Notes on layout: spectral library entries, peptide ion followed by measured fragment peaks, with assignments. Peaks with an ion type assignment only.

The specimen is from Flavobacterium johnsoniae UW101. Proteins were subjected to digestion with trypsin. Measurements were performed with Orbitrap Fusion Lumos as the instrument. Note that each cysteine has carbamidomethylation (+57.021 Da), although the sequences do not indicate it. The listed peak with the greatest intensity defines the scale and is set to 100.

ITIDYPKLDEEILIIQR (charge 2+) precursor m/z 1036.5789
1466.846; 100 y12+ | 1241.701; 51 y10+ | 1128.619; 42 y9+ | 1013.593; 38 y8+ | 215.138; 36 b2+ | 226.154; 32 int(PK) | 330.165; 28 int(TID) | 187.143; 25 a2+ |
443.248; 23 b4+ | 1369.796; 22 y11+ | 733.929; 15 y12++ | 884.552; 15 y7+ | 755.510; 13 y6+ | 1630.910; 12 y13+ iso1 | 642.427; 12 y5+ | 175.118; 11 y1+ |
416.260; 11 y3+ | 1629.907; 9 y13+ | 1744.938; 9 y14+ | 310.212; 8 b3-H2O+ | 529.343; 8 y4+ | 197.128; 8 b2-H2O+ | 712.349; 7 int(PKLDEE) | 493.227; 7 int(TIDY) |
303.176; 7 y2+ | 815.461; 7 y13++ | 1449.827; 5 y12-NH3+ | 339.238; 5 int(PKL) | 454.264; 5 int(PKLD) | 229.117; 5 int(ID) | 279.096; 4 int(DY) | 685.403; 4 y11++ |
389.217; 4 int(YPK) | 392.181; 4 int(IDY) | 286.150; 4 y2-NH3+ | 1111.595; 4 y9-NH3+ | 251.101; 4 int(DY-CO) | 1430.724; 3 b12+ | 996.584; 3 y8-H2O+ iso1 | 995.583; 3 y8-H2O+ |
487.201; 3 int(LDEE) | 583.305; 3 int(PKLDE) | 1317.643; 3 b11+ | 312.155; 2 int(TID-H2O) | 1448.841; 2 y12-H2O+ | 399.233; 2 y3-NH3+
Conf.: 0.99

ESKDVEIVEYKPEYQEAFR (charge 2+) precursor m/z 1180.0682
1039.477; 100 y8+ | 1459.673; 50 y11+ | 1330.633; 43 y10+ | 1558.740; 40 y12+ | 1167.571; 40 y9+ | 442.191; 27 b4-H2O+ | 1671.826; 19 y13+ | 1801.868; 18 y14+ iso1 |
813.384; 15 y6+ | 1800.860; 14 y14+ | 559.269; 13 b5+ | 541.259; 13 b5-H2O+ | 460.201; 13 b4+ | 670.300; 11 b6-H2O+ | 688.312; 10 b6+ | 344.143; 10 int(DVE) |
393.222; 9 y3+ | 531.274; 8 a5+ | 801.393; 8 b7+ | 327.165; 8 b3-H2O+ | 457.226; 7 int(DVEI) | 783.383; 6 b7-H2O+ | 1442.664; 6 y11-H2O+ iso1 | 216.133; 6 int(SK) |
1022.447; 6 y8-NH3+ | 229.117; 6 int(VE) | 175.118; 6 y1+ | 1441.666; 4 y11-H2O+ | 765.372; 4 b13-NH3++ | 650.325; 4 y5+ | 1899.932; 4 y15+ | 472.239; 4 int(KDVE) |
942.425; 4 y7+ | 1150.551; 4 y9-NH3+ | 1782.856; 4 y14-H2O+ | 1171.071; 4 precursor-H2O++ | 900.465; 4 b8+ | 292.164; 3 int(YK) | 342.200; 3 int(VEI) | 1313.604; 3 y10-NH3+ |
518.221; 3 int(PEYQ) | 1541.715; 3 y12-NH3+ | 950.474; 3 y15++ | 244.128; 3 int(KD)
Conf.: 0.99

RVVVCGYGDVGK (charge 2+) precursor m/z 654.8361
1006.469; 100 b9+ | 204.133; 38 y2+ | 303.201; 21 y3+ | 129.101; 14 y1-H2O+ | 671.361; 14 b6+ | 1105.537; 12 b10+ | 1162.556; 12 b11+ | 147.112; 11 y1+ |
989.443; 9 b9-NH3+ | 186.123; 8 y2-H2O+ | 454.311; 8 b4+ | 136.075; 7 imm(Y) | 130.085; 7 y1-NH3+ | 614.341; 6 b5+ | 891.443; 6 b8+ | 806.429; 6 a7+ |
834.422; 5 b7+ | 646.326; 5 precursor-NH3++ | 355.243; 4 b3+ | 475.248; 4 y5+ | 855.360; 3 y8+ | 1134.563; 3 y11-H2O+ | 187.107; 3 y2-NH3+ | 426.316; 3 a4+ |
1077.540; 3 a10+ | 645.830; 3 precursor-H2O++ | 695.332; 2 y7+ | 393.138; 2 int(GYGD) | 193.096; 2 int(GY-CO) | 954.426; 2 y9+ | 418.226; 2 y4+ | 327.249; 2 a3+ |
336.117; 1 int(YGD) | 863.447; 1 a8+ | 643.368; 1 a6+ | 586.346; 1 a5+ | 638.312; 1 y6+ | 417.716; 1 b7++ | 221.091; 1 int(GY)
Conf.: 0.99

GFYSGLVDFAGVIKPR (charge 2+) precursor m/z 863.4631
1002.567; 100 y9+ | 887.541; 98 y8+ | 1101.634; 83 y10+ | 1271.735; 45 y12+ | 740.473; 43 y7+ | 272.170; 38 y2+ | 669.438; 38 y6+ | 1358.771; 29 y13+ |
177.101; 24 a2+ | 513.348; 18 y4+ | 391.159; 17 int(DFAG) | 258.144; 17 int(SGL) | 1214.721; 17 y11+ | 400.265; 15 y3+ | 290.112; 11 int(YSG-H2O) | 251.102; 11 int(YS) |
985.538; 10 y9-NH3+ | 455.186; 10 b4+ | 308.122; 9 int(YSG) | 368.158; 8 b3+ | 205.096; 8 b2+ | 175.118; 7 y1+
Conf.: 0.99

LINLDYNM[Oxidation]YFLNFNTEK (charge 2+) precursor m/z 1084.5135
199.179; 100 a2+ | 341.217; 78 b3+ | 228.133; 71 int(IN) | 227.174; 67 b2+ | 752.354; 56 y6+ | 638.312; 44 y5+ | 200.138; 42 int(IN-CO) | 865.438; 37 y7+ |
343.159; 32 int(NLD) | 491.245; 26 y4+ | 1012.509; 24 y8+ | 258.143; 23 y2-H2O+ | 377.202; 22 y3+ | 1176.571; 20 y9+ iso1 | 1175.566; 18 y9+ | 425.146; 14 int(YNM[Oxidation]) |
262.118; 13 int(NF) | 734.341; 10 y6-H2O+ | 276.155; 10 y2+ | 1322.591; 10 y10+ | 473.233; 10 y4-H2O+ | 375.203; 10 int(FLN) | 735.333; 9 y6-NH3+ | 456.241; 9 int(INLD) |
540.171; 9 int(DYNM[Oxidation])
Conf.: 0.99

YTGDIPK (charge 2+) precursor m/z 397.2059
136.075; 100 imm(Y) | 244.164; 86 y2+ | 237.122; 19 a2+ | 274.102; 17 int(TGD) | 226.154; 15 y2-H2O+ | 129.101; 15 y1-H2O+ | 630.342; 14 y6+ | 529.295; 13 y5+ |
86.096; 12 imm(L/I) | 147.112; 9 y1+ | 357.248; 6 y3+ | 265.117; 4 b2+ | 130.085; 3 y1-NH3+ | 101.106; 2 imm(K) | 472.273; 1 y4+ | 437.164; 1 b4+ |
227.137; 1 y2-NH3+ | 159.075; 1 int(TG) | 286.138; 1 int(GDI) | 419.154; 1 b4-H2O+
Conf.: 0.99